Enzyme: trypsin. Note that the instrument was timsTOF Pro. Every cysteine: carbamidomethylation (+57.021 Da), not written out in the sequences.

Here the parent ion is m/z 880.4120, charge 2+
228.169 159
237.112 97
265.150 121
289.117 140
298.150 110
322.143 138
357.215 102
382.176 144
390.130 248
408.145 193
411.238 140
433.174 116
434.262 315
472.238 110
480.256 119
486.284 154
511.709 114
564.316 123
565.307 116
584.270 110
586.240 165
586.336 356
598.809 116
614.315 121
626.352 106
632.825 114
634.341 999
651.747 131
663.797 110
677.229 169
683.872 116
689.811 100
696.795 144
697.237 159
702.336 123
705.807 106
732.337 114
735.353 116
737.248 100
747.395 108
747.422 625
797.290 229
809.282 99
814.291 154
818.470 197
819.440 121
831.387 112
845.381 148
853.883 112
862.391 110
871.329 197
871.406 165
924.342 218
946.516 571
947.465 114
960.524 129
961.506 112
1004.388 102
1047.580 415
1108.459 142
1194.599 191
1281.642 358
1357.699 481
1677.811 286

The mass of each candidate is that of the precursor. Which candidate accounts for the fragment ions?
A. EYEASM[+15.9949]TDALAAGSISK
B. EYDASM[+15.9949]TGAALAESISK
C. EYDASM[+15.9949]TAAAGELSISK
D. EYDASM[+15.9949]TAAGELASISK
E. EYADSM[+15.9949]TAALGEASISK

B fits best. b and y ions matched: 1 for A, 11 for B, 7 for C, 8 for D and 7 for E.

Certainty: 0.99
Explained peaks:
434.262: y4
634.341: y6 +AE
747.422: y7 +L
818.470: y8 +A
946.516: y10 +GA
1047.580: y11 +T
1194.599: y12 +M[+15.9949]
1281.642: y13 +S
408.145: b3 +EYD
814.291: b7
871.329: b8 +G
390.130: b3-H2O
924.342: b9-H2O
1108.459: b11-H2O
871.406: parent-H2O++